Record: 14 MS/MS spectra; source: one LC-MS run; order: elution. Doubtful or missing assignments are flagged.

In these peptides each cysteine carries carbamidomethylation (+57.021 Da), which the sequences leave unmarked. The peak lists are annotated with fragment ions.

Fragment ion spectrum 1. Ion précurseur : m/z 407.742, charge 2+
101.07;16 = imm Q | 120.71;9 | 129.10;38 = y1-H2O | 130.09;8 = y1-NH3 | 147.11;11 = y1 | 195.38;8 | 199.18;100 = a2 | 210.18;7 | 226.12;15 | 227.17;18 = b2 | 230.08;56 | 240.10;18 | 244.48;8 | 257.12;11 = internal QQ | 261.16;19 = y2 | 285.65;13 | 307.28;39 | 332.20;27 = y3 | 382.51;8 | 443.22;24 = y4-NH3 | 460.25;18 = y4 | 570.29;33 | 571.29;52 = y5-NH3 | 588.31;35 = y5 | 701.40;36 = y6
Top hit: LLQQANK - 99%
Mods: none | Calculated monoisotopic mass: 813.4709 Da | Explained intensity: 66% | Cleavages seen: 6 of 6 | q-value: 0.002

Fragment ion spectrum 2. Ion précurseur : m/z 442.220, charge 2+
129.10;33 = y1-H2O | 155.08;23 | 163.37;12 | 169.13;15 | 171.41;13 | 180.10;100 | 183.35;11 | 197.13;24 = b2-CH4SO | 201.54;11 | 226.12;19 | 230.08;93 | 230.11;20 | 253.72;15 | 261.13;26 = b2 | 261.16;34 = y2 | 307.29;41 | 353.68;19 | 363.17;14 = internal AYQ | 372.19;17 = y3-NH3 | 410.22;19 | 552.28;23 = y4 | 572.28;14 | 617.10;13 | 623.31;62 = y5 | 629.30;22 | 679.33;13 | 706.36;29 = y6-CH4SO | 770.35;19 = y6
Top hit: LM[+15.9949]AYQNK - 85%
Mods: oxidation on M2 | Calculated monoisotopic mass: 882.4269 Da | Explained intensity: 37% | Cleavages seen: 4 of 6 | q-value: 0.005

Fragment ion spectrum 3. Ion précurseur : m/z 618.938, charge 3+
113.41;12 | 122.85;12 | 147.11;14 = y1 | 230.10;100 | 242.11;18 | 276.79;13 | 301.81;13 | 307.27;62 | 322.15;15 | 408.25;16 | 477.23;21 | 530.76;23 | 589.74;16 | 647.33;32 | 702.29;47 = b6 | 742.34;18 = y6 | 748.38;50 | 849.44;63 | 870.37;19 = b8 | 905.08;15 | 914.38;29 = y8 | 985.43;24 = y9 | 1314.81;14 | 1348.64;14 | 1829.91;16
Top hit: KEDEEAPAAGDAEEEHK - 90%
Mods: none | Calculated monoisotopic mass: 1853.7915 Da | Explained intensity: 22% | Cleavages seen: 5 of 16 | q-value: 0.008

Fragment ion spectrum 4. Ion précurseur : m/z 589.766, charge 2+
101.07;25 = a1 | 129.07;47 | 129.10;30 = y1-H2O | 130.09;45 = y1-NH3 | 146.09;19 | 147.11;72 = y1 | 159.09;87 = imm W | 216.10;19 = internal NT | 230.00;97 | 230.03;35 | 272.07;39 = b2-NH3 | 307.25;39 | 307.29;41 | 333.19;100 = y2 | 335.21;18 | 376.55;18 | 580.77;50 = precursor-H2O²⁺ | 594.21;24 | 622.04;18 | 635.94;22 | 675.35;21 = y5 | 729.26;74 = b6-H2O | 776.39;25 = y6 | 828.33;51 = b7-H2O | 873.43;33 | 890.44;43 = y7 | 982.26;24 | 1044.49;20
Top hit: QCNTNEVWK - 98%
Mods: only the fixed ones | Calculated monoisotopic mass: 1177.5186 Da | Explained intensity: 60% | Cleavages seen: 5 of 8 | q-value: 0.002

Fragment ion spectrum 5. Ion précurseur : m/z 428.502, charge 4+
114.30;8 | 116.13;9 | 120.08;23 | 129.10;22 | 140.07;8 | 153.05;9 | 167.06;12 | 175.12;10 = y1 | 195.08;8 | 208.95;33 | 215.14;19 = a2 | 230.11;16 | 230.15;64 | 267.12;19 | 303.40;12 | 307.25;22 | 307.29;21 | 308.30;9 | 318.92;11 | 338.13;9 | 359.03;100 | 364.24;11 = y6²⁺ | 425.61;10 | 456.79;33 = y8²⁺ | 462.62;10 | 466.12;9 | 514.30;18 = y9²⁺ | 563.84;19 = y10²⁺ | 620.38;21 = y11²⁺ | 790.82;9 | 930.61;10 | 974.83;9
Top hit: IETQIVDGKPTVVRR - 90%
Mods: none | Calculated monoisotopic mass: 1709.9788 Da | Explained intensity: 22% | Cleavages seen: 6 of 14 | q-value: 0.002

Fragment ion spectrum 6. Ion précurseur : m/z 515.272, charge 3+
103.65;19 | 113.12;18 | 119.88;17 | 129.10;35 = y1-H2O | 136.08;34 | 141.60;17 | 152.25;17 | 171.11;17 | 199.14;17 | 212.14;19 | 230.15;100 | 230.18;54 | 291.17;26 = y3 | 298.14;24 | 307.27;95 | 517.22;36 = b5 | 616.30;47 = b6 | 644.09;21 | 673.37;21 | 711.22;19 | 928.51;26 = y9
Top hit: KDGSEVPAEQVLSGK - 60%

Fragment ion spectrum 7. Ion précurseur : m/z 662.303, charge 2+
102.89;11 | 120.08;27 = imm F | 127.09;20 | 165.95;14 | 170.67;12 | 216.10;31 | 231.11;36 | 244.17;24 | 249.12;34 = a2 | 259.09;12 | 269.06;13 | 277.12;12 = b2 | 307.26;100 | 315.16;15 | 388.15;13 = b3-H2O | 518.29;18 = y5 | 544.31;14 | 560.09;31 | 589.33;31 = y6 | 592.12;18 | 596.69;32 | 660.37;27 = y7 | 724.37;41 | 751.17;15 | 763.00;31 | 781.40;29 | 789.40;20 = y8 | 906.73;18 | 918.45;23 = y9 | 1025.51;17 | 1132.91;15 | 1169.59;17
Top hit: EFEEEAASNGLK - 90%
Mods: none | Calculated monoisotopic mass: 1322.5990 Da | Explained intensity: 27% | Cleavages seen: 6 of 11 | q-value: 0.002

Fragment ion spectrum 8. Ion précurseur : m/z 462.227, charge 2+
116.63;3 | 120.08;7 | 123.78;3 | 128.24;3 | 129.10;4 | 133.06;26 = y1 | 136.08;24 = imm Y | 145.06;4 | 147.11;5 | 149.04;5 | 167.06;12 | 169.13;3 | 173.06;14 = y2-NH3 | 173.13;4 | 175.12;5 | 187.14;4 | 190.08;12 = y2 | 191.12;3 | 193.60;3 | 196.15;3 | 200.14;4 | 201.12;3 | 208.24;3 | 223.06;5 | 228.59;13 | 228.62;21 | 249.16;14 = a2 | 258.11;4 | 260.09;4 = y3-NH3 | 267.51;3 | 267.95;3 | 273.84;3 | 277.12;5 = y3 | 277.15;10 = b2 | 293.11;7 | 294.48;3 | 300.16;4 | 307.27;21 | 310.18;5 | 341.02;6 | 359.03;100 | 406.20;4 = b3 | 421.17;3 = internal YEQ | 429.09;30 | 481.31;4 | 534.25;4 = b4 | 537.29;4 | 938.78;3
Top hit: LYEQLSGN - 90%
Mods: none | Calculated monoisotopic mass: 922.4396 Da | Explained intensity: 27% | Cleavages seen: 6 of 7 | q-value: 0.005

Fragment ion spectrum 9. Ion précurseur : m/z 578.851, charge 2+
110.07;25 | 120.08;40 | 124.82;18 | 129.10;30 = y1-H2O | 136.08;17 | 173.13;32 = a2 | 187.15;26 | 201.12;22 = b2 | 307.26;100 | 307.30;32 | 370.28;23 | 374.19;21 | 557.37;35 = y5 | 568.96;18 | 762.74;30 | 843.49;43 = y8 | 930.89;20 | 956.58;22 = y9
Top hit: VTLGTQPTVLK - 90%
Mods: none | Calculated monoisotopic mass: 1155.6863 Da | Explained intensity: 33% | Cleavages seen: 3 of 10 | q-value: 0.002

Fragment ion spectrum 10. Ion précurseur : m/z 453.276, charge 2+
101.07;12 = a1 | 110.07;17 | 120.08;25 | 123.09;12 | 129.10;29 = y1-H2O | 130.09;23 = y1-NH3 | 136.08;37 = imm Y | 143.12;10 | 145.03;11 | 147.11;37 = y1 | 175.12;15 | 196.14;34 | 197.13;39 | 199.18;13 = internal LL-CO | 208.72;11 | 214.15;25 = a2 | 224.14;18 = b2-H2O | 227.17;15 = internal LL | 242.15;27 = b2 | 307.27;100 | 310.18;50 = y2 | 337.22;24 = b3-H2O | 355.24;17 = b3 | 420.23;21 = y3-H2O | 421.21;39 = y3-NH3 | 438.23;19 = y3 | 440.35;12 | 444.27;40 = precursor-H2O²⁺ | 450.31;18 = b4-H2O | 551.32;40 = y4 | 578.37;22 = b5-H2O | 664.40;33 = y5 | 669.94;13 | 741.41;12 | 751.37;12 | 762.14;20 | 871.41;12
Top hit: QLLLQYK - 95%
Mods: none | Calculated monoisotopic mass: 904.5382 Da | Explained intensity: 61% | Cleavages seen: 5 of 6 | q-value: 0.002

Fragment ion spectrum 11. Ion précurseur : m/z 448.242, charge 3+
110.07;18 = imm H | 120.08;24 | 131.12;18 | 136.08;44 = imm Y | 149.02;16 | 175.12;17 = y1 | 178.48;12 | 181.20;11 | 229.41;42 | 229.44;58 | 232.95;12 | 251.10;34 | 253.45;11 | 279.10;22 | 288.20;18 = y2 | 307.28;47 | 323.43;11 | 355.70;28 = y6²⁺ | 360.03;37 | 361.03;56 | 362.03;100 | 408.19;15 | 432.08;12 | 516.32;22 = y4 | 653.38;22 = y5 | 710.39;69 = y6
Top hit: LQDYIGHVELR - 90%
Mods: none | Calculated monoisotopic mass: 1341.7041 Da | Explained intensity: 31% | Cleavages seen: 5 of 10 | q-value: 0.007

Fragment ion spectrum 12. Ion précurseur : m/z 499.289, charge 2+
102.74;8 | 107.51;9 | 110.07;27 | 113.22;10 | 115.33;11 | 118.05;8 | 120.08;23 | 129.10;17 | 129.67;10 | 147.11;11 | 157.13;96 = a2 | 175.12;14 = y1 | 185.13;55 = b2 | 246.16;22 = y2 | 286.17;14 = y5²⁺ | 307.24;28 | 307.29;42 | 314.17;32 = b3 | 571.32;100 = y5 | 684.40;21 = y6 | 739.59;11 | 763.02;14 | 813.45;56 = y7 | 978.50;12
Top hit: AIELPVEAR - 90%
Mods: none | Calculated monoisotopic mass: 996.5604 Da | Explained intensity: 63% | Cleavages seen: 5 of 8 | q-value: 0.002

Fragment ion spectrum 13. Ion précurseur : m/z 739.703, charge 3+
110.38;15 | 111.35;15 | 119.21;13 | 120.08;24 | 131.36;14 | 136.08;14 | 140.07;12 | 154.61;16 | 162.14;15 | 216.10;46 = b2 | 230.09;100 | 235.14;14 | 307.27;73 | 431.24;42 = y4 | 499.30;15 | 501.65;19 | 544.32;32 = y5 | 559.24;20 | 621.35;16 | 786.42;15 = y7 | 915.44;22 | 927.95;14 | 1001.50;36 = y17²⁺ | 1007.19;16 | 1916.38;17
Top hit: TNMEDDRITLLENQLGQAR - 60%

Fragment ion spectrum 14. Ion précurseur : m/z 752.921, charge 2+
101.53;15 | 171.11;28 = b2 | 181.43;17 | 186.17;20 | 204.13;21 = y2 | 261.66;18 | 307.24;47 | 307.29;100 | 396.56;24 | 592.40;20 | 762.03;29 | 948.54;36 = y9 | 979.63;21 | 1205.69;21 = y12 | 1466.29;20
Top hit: VAEGSIVNIASIFGK - 90%
Mods: none | Calculated monoisotopic mass: 1503.8297 Da | Explained intensity: 24% | Cleavages seen: 4 of 14 | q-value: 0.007

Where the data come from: Sampled organism(s): Ixodes ricinus. Pooled ticks were crushed in PBS with protease inhibitor, then reduced, alkylated and cleaned by SP3. Trypsin/Lys-C digest; nano C18 LC with a 66 min gradient; Q Exactive data-dependent acquisition, top 12. The sample: material: whole tick protein extract (pooled ticks). Digestion enzyme: trypsin. Instrument: Q Exactive HF, HCD.